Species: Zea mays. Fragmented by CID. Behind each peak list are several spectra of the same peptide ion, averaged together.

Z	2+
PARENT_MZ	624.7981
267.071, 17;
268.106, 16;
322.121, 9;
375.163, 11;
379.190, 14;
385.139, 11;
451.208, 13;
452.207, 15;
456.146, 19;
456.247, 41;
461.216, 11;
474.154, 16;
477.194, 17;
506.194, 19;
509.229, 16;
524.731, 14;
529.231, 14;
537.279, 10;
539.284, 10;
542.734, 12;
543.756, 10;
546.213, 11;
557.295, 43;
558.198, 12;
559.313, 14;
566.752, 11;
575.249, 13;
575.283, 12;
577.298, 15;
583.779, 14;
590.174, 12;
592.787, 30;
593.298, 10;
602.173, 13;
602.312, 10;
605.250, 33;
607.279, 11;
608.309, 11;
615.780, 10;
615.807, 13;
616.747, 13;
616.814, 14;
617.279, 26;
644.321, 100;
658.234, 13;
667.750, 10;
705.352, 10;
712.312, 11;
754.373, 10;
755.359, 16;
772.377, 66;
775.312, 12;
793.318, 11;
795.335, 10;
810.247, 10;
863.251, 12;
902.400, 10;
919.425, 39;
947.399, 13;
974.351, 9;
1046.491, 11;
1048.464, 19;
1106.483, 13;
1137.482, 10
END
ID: VTEM[+15.9949]QSTPRPS (99%)
Mods: oxidation on M4
Formula: C50H85N15O20S
Bonds covered: 8 of 10
Peak labels: 451.208 y8-H2O++ | 456.247 y4 | 477.194 b4 | 524.731 y9++ | 539.284 y5-H2O | 557.295 y5 | 566.752 y10-NH3++ | 575.249 y10++ | 592.787 prec-CH4SO++ | 593.298 prec-CH4SO++ iso1 | 605.250 b5 | 615.780 prec-H2O++ | 644.321 y6 | 754.373 y7-H2O | 755.359 y7-NH3 | 772.377 y7 | 775.312 b7-H2O | 793.318 b7 | 902.400 y8-NH3 | 919.425 y8 | 1046.491 b9 | 1048.464 y9